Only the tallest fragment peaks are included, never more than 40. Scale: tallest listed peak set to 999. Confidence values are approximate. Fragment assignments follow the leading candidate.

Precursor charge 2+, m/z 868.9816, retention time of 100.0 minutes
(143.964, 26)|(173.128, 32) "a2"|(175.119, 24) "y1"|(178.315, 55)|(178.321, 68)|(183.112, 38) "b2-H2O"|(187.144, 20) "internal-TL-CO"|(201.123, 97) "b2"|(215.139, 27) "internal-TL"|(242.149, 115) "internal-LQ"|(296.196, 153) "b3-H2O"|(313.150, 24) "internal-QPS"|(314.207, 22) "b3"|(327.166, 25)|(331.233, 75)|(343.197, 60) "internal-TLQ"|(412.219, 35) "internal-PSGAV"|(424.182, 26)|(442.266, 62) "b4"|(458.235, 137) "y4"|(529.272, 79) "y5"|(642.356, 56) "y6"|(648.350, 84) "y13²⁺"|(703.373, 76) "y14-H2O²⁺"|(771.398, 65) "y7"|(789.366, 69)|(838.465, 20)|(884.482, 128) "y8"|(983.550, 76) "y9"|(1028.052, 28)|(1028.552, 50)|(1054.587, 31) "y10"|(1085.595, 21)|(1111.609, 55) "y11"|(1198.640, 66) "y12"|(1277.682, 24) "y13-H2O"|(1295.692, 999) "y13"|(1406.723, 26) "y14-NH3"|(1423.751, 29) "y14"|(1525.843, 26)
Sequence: VTLQPSGAVLELAPGER
Match confidence: 99%
Modifications: none
Molecular formula: C76H129N21O25
Monoisotopic mass: 1735.9468 Da
Intensity explained: 84%
Bonds covered: 13 of 16
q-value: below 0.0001

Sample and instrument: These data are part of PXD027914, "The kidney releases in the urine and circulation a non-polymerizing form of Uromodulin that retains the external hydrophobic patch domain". Proteolysis: trypsin. Precursors were fragmented using HCD.